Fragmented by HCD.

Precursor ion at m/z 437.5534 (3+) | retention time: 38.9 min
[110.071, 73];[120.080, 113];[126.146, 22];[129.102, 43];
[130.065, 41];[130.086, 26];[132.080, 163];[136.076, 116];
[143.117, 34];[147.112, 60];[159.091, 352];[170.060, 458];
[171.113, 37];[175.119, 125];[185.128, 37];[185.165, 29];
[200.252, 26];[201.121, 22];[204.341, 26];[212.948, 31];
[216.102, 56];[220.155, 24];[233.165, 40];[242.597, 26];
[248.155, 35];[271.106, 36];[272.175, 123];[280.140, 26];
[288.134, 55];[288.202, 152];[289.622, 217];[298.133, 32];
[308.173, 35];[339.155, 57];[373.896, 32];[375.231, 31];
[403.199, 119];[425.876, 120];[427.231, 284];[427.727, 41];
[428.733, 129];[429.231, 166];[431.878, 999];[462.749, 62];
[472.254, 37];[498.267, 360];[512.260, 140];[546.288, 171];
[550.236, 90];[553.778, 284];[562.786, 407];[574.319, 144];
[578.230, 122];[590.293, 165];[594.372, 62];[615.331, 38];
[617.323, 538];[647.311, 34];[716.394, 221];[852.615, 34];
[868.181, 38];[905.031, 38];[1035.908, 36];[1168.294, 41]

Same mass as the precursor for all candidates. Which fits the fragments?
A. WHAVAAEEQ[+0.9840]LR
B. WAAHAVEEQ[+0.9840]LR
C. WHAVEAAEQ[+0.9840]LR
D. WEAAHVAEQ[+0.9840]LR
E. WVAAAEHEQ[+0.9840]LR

The answer is D. Ion types: b and y; matched: 4 for A, 4 for B, 5 for C, 10 for D and 4 for E.

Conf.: confident, 99%
Assignments:
  110.071 imm(H)
  143.117 internal-VA-CO
  159.091 imm(W)
  171.113 internal-VA
  175.119 y1
  280.140 internal-AAH
  288.134 a2
  288.202 y2
  298.133 b5²⁺
  308.173 internal-AHV
  427.231 y7²⁺
  431.878 p-NH3³⁺
  462.749 y8²⁺
  498.267 y9²⁺
  546.288 y4
  553.778 y10-H2O²⁺
  562.786 y10²⁺
  617.323 y5
  716.394 y6